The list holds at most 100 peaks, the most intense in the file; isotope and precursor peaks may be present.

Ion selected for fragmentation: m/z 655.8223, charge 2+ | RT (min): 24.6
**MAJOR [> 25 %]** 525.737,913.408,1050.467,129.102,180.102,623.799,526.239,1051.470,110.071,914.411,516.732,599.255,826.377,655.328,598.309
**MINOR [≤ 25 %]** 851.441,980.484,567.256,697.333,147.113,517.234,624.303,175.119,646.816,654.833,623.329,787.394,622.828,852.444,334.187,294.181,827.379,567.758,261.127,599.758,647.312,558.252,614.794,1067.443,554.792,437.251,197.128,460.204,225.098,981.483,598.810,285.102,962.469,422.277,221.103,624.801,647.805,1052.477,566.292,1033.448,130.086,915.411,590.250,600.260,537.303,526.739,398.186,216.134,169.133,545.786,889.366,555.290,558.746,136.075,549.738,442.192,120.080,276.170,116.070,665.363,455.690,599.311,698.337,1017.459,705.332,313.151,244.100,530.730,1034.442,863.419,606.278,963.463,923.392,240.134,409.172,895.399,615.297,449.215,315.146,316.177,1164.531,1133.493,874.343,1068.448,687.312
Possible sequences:
1) DSKEWQDKFK: 0.99
Mods: none | Backbone bonds with an ion: 9 of 9 | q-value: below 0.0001 | Protein match: Na(+)-translocating NADH-quinone reductase subunit C (nqrC, A0A2M8TJL9) | Taxon: Prevotella intermedia | Measured neutral mass: 1309.630 Da | Order taken from the database: none
What each peak is:
ion	m/z
Imm-F	120.080
y1-H2O	129.102
y1-NH3	130.086
y1	147.113
y2-H2O	276.170
y2	294.181
b3-H2O	313.151
y3	422.277
b4-H2O	442.192
b4	460.204
y4	537.303
y8-H2O 2+	545.786
y8 2+	554.792
y8 2+ isotope	555.290
y9 2+	598.309
y9 2+ isotope	598.810
y9 2+ 2nd isotope	599.311
p-H2O 2+	646.816
p-H2O 2+ isotope	647.312
y5	665.363
y6	851.441
y6 isotope	852.444
b7	889.366
y7-H2O	962.469
y7	980.484
y7 isotope	981.483
b8	1017.459
b9	1164.531
Probable co-eluting peptide: IM[Oxidation]HSEMEYVR (2+), giving y1 175.119, b2 261.127, b3 398.186, y3 437.251, y4 566.292, y5 697.333, y6 826.377, b7 874.343, y7 913.408, y8 1050.467

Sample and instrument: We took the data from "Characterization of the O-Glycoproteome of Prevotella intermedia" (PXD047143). Sample from Prevotella intermedia ATCC 25611 = DSM 20706. Sample details: strain: ATCC 25611. The enzyme used for digestion was trypsin. The mass spectrometer was Orbitrap Fusion Lumos.